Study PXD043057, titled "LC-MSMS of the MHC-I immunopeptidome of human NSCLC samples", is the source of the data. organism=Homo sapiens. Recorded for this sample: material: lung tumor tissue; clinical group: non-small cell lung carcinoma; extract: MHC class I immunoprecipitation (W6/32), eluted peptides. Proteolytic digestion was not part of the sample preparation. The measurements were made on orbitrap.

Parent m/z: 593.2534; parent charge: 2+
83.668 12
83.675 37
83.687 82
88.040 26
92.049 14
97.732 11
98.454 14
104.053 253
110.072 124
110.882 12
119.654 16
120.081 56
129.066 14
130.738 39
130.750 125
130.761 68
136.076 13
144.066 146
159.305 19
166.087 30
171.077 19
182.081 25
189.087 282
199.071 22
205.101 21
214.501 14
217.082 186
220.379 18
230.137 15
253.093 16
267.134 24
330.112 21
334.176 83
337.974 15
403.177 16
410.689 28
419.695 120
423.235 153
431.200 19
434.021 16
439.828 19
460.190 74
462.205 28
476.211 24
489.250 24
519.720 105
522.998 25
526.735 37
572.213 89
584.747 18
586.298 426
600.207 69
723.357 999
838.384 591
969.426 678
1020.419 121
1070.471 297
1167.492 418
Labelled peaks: y5 at 723.357; y7 at 969.426; y6 at 838.384; y4 at 586.298; y8 at 1070.471; a2 at 189.087; immonium M at 104.053; b2 at 217.082; y3 at 423.235; immonium H at 110.072; b8 at 1020.419; y6^2+ at 419.695; a5 at 572.213; b7^2+ at 460.190; b5 at 600.207; immonium F at 120.081; y8-18^2+ at 526.735; y1 at 166.087; y6-18^2+ at 410.689; a1 at 88.040; y7-18^2+ at 476.211; y2 at 267.134; b2-18 at 199.071; b3-18 at 330.112; int. DH at 253.093; immonium Y at 136.076
Rank 1: DTMDHYRTF, 99%
PTMs: none
Share of listed intensity explained: 76%
Cleavages seen: 8 of 8
Protein: Acidic fibroblast growth factor intracellular-binding protein (FIBP, O43427)
Residues: 55-63
Neutral mass: 1184.492 Da
Order not shown by the fragments: none